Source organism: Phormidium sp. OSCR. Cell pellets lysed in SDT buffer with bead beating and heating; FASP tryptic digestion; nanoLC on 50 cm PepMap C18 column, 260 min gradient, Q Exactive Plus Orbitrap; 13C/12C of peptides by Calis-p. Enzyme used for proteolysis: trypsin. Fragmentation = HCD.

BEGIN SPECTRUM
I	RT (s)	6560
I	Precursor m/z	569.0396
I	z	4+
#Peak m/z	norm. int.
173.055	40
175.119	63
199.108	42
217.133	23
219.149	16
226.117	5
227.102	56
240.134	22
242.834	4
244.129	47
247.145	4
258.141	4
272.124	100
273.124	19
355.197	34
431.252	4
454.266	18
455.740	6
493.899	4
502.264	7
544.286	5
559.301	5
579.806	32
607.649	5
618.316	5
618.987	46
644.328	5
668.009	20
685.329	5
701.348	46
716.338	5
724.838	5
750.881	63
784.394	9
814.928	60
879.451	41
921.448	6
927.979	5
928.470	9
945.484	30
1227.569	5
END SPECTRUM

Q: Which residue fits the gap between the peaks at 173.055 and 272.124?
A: With a residue mass of 99.068, valine (V) matches the gap of 99.069.

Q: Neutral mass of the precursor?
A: 2272.129 Da, which is the difference m/z − 1.00728 multiplied by 4.

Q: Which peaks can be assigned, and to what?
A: 175.119 = y1 +R | 618.316 = y5 | 945.484 = y8 +PMV | 579.806 = y10(2+) +GR | 644.328 = y11(2+) +E | 701.348 = y12(2+) +N | 750.881 = y13(2+) +V | 814.928 = y14(2+) +K | 879.451 = y15(2+) +E | 927.979 = y16(2+) +P | 618.987 = y16(3+) | 668.009 = y17(3+) +F | 173.055 = b2 +DG | 272.124 = b3 +V | 244.129 = a3 | 199.108 = internal-PE-CO | 219.149 = internal-VF-CO | 227.102 = internal-PE | 247.145 = internal-VF | 355.197 = internal-PEK | 454.266 = internal-PEKV | 502.264 = internal-FPEK

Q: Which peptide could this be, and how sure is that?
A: DGVFPEKVNEGRPMVNTIDR, secure

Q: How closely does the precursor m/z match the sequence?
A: The theoretical value, m/z 569.0390, yields a relative error of +1.0 ppm.

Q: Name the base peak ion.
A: m/z 272.124 is b3: the first 3 residues (DGV), charge 1+.

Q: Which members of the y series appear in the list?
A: y1, y5, y8, y10, y11, y12, y13, y14, y15, y16 and y17.

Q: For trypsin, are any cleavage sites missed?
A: The count is 1, after K7.